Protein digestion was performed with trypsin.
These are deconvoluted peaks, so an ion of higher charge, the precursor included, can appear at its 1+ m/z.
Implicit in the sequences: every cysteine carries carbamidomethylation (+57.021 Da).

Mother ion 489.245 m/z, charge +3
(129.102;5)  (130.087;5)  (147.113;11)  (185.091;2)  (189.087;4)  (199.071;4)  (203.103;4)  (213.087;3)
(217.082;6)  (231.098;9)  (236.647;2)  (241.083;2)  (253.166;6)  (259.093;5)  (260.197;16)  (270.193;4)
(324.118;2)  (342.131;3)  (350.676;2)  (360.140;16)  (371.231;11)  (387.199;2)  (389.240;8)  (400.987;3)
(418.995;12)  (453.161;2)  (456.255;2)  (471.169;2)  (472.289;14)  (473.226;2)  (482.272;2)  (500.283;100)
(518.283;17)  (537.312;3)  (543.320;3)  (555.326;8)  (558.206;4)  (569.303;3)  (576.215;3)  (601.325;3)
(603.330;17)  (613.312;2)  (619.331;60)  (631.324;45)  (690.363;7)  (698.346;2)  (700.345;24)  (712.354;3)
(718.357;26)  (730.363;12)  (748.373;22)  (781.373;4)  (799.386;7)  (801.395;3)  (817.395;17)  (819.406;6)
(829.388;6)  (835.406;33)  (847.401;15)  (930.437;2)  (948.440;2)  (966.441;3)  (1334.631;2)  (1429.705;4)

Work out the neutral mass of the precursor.
Neutral mass = 3 × (m/z − 1.00728) = 1464.713 Da.

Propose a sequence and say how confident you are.
IRTEMSETEEIK [high]

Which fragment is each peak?
y1-H2O+ 129.102
y1-NH3+ 130.087
y1+ 147.113
internal SE-CO 189.087
internal SE-H2O 199.071
internal TE-CO 203.103
internal TE-H2O 213.087
internal SE 217.082
internal TE 231.098
internal EE-H2O 241.083
b2-NH3+ 253.166
internal EE 259.093
y2+ 260.197
b2+ 270.193
internal ETE-H2O 342.131
b6-H2O++ 350.676
internal ETE 360.140
y3-H2O+ 371.231
internal RTE 387.199
y3+ 389.240
a4+ 472.289
internal TEEI 473.226
b4-H2O+ 482.272
b4+ 500.283
y4+ 518.283
y5-H2O+ 601.325
a5+ 603.330
b5-H2O+ 613.312
y5+ 619.331
b5+ 631.324
a6+ 690.363
b6-H2O+ 700.345
b6+ 718.357
y6-H2O+ 730.363
y6+ 748.373
y7-H2O+ 817.395
a7+ 819.406
b7-H2O+ 829.388
y7+ 835.406
b7+ 847.401
b8-H2O+ 930.437
b8+ 948.440
y8+ 966.441
y11-H2O+ 1334.631